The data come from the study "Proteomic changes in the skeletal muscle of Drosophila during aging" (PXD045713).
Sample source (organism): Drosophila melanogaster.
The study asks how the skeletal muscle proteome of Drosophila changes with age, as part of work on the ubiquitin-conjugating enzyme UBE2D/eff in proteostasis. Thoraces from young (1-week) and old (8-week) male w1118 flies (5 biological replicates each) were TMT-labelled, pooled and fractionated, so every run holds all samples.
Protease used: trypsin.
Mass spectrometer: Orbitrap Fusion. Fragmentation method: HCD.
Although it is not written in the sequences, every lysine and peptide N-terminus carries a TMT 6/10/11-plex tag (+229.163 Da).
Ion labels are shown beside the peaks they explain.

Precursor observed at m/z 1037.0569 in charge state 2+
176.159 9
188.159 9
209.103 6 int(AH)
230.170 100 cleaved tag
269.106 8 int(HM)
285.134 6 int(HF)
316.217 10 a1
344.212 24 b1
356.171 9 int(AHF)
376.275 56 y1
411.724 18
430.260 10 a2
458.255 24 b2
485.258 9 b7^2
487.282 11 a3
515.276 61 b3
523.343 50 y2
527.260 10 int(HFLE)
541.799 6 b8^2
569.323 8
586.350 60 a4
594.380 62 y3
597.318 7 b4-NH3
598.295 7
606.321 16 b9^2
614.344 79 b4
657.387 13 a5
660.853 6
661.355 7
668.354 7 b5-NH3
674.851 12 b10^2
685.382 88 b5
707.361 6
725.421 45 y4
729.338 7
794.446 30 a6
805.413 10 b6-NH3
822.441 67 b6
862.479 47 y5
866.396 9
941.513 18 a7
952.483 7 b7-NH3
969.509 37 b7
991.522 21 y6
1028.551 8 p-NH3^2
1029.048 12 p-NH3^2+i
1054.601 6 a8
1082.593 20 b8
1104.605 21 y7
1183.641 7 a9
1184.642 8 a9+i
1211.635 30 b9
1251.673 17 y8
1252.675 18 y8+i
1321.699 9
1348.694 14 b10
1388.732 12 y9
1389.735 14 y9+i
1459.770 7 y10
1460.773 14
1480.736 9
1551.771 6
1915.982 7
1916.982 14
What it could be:
- NNGVAHFLEHMAFK, very high
Molecular formula: C89[13C]8H147N23[15N]2O23S | Calculated monoisotopic mass: 2072.1031 Da | Error: -1.9 ppm | Matched intensity: 89% | Bond coverage: 13 of 13 | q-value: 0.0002 | Taxon: Drosophila melanogaster | Measured neutral mass: 2072.099 Da